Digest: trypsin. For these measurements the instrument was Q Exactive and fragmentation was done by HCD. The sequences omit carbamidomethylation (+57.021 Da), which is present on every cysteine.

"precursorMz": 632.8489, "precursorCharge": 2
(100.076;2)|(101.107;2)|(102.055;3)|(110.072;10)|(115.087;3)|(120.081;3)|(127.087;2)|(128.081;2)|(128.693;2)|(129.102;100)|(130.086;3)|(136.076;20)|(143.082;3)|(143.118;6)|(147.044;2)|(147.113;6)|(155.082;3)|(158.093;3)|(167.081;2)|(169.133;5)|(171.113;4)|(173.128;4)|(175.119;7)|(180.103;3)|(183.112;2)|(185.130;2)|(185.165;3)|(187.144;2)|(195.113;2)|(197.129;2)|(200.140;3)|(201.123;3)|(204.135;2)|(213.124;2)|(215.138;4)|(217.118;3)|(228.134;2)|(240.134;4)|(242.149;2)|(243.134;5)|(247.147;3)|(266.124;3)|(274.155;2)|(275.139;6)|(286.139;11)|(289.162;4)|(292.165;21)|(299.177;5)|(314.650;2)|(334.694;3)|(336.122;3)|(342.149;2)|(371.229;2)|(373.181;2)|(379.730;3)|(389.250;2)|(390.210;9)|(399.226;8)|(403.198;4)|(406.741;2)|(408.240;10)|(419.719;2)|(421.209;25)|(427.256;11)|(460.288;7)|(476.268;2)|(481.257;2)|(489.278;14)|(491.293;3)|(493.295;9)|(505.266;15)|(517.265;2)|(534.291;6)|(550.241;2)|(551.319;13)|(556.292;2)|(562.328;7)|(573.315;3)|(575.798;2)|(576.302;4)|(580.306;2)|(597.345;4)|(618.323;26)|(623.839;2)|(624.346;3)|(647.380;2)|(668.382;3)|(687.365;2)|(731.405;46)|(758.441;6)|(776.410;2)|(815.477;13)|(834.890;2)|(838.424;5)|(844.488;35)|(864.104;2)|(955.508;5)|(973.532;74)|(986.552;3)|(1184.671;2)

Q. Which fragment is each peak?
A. [(101.107, "imm K"), (102.055, "imm E"), (136.076, "imm Y"), (158.093, "y1-NH3+"), (173.128, "internal-VT-CO"), (175.119, "y1+"), (183.112, "internal-VT-H2O"), (201.123, "internal-VT"), (215.138, "internal-EI-CO"), (243.134, "internal-EI"), (274.155, "b2-H2O+"), (275.139, "b2-NH3+"), (289.162, "y3+"), (292.165, "b2+"), (371.229, "internal-KEI"), (373.181, "y4-NH3+"), (390.210, "y4+"), (403.198, "b3-H2O+"), (421.209, "b3+"), (489.278, "y5+"), (517.265, "b4-NH3+"), (534.291, "b4+"), (551.319, "y10++"), (618.323, "y6+"), (623.839, "p-H2O++"), (647.380, "b5+"), (731.405, "y7+"), (844.488, "y8+"), (973.532, "y9+")]

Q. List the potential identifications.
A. YKEILEVTGGR
Assignment confidence: 0.99

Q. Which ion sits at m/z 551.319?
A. The peak at m/z 551.319 is the ion y10++, which here means the last 10 residues (KEILEVTGGR), charge 2+.